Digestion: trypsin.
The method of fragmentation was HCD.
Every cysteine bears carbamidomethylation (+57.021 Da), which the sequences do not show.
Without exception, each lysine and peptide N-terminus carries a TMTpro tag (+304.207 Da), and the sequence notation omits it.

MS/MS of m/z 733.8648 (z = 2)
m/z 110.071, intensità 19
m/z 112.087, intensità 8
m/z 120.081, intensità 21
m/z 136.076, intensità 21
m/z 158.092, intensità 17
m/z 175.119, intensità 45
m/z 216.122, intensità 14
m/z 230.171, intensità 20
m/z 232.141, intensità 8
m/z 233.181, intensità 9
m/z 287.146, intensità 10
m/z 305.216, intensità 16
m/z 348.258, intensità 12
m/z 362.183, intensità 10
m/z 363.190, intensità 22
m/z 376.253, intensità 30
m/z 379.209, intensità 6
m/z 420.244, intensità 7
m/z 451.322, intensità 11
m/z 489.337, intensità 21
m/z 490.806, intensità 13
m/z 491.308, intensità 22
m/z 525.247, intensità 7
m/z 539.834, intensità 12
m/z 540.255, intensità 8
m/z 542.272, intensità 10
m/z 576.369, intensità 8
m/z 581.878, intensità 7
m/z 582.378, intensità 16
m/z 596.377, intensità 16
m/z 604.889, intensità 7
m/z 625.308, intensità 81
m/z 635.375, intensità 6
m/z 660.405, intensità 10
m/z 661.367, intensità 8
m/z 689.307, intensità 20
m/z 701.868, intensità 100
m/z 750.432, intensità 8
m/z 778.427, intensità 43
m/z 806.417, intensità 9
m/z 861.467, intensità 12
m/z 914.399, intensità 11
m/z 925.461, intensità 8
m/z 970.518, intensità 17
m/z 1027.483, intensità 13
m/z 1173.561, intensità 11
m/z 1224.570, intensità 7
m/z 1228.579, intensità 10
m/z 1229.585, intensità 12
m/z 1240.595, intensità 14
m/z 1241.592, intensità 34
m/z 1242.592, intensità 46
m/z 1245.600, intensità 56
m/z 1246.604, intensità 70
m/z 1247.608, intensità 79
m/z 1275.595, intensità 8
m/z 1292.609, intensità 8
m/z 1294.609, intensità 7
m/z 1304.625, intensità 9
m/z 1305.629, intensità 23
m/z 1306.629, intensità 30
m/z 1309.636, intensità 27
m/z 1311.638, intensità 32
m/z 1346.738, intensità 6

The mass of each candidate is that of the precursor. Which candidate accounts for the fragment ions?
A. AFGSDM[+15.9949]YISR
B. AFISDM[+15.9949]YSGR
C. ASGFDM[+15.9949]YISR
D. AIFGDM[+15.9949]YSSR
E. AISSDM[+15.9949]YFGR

It is E, AISSDM[+15.9949]YFGR.

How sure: 99%
Labelled peaks: {"y1 +R": 175.12, "y2 +G": 232.14, "y3 +F": 379.21, "y4 +Y": 542.27, "y5 +M[+15.9949]": 689.31, "b1 +A": 376.25, "b2 +I": 489.34, "b3 +S": 576.37, "b5 +SD": 778.43, "b6 +M[+15.9949]": 925.46, "b9 +YFG": 1292.61, "y1-NH3": 158.09, "y3-NH3": 362.18, "y4-NH3": 525.25, "y5-CH4SO": 625.31, "y8-CH4SO": 914.40, "y9-CH4SO": 1027.48, "b6-CH4SO": 861.47, "a1": 348.26, "a5": 750.43, "p-CH4SO 2+": 701.87, "imm. R-NH3": 112.09, "imm. F": 120.08, "imm. Y": 136.08, "whole tag": 305.22}